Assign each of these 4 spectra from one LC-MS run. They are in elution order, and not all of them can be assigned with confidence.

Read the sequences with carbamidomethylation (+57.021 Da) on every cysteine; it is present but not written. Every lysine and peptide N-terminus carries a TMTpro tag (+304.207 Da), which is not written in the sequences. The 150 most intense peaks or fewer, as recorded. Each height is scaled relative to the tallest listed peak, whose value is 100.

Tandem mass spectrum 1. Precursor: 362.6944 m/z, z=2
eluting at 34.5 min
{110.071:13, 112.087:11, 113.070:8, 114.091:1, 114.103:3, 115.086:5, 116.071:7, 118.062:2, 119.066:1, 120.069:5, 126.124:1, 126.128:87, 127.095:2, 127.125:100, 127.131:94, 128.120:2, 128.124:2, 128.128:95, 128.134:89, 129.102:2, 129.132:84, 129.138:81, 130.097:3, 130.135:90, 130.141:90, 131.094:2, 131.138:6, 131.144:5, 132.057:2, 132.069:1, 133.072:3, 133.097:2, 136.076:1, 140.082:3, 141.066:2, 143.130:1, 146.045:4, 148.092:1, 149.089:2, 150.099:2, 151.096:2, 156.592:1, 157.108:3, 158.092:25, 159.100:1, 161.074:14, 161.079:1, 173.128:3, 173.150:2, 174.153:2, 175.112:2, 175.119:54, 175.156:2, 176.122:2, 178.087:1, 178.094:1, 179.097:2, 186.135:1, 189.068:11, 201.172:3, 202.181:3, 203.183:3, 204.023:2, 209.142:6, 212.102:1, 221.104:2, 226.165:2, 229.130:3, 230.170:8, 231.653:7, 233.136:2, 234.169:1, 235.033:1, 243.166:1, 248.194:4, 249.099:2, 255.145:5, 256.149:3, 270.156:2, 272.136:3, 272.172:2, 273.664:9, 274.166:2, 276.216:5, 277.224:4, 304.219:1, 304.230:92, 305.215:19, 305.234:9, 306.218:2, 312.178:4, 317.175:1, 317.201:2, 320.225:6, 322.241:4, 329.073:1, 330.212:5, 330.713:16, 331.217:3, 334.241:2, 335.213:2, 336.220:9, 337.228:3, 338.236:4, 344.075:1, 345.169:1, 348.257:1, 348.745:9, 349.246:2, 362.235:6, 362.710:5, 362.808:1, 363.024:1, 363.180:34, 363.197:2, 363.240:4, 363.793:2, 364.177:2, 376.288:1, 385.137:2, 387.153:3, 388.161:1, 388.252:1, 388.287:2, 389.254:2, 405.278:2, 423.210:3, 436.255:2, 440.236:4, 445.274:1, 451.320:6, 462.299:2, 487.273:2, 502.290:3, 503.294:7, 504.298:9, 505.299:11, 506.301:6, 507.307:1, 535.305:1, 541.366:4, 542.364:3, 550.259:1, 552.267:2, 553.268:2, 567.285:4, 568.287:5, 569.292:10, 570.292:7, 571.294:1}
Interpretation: unassigned

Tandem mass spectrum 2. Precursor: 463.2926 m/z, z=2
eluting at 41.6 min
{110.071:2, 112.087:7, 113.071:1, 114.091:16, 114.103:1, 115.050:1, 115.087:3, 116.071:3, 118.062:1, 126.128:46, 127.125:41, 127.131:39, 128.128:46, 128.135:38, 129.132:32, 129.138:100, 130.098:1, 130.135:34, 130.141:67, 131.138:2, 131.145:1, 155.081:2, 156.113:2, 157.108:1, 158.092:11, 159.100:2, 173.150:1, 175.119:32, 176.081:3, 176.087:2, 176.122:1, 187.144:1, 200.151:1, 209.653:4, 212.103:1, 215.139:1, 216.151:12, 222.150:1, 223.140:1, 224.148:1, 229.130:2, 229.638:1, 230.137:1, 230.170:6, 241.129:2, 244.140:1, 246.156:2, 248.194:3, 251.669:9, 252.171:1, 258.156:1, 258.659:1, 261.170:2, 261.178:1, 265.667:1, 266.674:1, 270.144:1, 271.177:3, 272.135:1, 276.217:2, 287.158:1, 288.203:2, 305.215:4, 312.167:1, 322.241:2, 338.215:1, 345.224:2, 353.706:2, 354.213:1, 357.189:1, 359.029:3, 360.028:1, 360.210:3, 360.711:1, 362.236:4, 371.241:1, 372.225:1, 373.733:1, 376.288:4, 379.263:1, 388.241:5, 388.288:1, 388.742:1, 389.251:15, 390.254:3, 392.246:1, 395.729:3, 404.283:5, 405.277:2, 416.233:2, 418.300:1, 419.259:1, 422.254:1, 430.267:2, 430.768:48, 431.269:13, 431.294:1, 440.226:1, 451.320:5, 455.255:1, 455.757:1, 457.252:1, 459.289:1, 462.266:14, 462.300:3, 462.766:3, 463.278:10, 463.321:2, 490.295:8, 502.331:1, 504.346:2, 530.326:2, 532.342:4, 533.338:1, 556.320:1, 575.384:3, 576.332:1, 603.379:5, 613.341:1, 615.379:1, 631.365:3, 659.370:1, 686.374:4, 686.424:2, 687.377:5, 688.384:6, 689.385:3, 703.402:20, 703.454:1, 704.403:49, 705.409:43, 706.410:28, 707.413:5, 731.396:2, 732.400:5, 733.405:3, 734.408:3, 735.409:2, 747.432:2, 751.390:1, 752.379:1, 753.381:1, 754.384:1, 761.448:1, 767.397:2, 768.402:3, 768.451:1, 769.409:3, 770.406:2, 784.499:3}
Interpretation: not identified

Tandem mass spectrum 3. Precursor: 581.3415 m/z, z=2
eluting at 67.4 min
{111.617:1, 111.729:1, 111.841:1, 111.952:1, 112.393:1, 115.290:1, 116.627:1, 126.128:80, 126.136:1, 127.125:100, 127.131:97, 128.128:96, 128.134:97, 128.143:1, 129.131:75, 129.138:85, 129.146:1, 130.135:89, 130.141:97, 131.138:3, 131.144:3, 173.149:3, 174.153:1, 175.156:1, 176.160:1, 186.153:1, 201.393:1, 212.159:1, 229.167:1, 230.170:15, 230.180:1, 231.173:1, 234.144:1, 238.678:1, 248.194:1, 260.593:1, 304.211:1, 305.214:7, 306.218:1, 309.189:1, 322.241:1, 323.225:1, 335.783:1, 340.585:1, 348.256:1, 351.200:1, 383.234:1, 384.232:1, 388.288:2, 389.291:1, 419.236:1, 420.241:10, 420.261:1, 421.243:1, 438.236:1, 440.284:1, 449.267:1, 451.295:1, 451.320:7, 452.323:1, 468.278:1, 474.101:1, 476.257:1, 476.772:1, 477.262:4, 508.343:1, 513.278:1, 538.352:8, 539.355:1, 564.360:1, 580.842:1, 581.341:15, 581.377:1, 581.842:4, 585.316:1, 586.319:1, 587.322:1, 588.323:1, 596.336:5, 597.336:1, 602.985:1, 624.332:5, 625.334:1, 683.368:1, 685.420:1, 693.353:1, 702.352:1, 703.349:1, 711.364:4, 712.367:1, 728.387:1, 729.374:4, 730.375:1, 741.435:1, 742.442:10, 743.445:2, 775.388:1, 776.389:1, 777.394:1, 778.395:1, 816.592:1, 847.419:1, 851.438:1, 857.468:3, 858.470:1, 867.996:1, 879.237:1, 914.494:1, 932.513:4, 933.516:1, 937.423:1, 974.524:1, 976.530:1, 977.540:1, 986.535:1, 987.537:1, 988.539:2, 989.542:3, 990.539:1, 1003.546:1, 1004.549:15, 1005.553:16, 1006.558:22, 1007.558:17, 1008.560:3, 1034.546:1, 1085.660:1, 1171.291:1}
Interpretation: no confident match

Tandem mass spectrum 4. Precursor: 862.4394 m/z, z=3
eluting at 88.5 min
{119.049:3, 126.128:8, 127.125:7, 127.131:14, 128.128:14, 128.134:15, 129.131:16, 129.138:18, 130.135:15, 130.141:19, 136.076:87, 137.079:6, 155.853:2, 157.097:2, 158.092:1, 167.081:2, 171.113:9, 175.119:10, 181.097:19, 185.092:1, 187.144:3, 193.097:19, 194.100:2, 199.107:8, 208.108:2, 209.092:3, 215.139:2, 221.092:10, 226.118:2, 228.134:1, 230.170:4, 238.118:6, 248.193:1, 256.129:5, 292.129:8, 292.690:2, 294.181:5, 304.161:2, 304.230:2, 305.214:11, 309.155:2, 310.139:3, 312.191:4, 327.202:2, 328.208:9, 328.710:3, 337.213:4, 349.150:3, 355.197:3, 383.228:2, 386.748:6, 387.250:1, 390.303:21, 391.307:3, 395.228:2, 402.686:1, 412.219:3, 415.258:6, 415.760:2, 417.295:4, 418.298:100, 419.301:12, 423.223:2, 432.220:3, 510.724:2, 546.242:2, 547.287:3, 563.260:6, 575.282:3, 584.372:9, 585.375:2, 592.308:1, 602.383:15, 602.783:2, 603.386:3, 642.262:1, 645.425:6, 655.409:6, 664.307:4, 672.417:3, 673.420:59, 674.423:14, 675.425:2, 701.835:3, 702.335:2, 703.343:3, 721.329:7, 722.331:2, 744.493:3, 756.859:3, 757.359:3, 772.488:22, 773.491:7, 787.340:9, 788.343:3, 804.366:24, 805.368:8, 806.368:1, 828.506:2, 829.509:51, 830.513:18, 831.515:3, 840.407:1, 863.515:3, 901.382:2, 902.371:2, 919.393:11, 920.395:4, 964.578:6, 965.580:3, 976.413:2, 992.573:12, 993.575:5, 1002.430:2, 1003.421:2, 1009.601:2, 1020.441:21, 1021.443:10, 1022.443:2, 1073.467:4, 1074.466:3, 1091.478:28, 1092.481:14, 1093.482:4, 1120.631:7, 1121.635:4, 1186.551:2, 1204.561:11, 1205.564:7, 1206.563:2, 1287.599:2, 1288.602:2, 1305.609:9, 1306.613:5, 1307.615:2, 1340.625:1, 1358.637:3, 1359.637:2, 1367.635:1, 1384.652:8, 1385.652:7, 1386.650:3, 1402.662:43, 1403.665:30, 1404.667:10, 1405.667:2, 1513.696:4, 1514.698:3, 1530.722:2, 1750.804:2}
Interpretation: unidentified

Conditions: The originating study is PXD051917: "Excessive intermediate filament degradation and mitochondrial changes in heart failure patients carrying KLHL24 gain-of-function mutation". The material is from Homo sapiens. The sample was digested using trypsin. The fragmentation method was HCD, and the measurements were made on Orbitrap Exploris 480.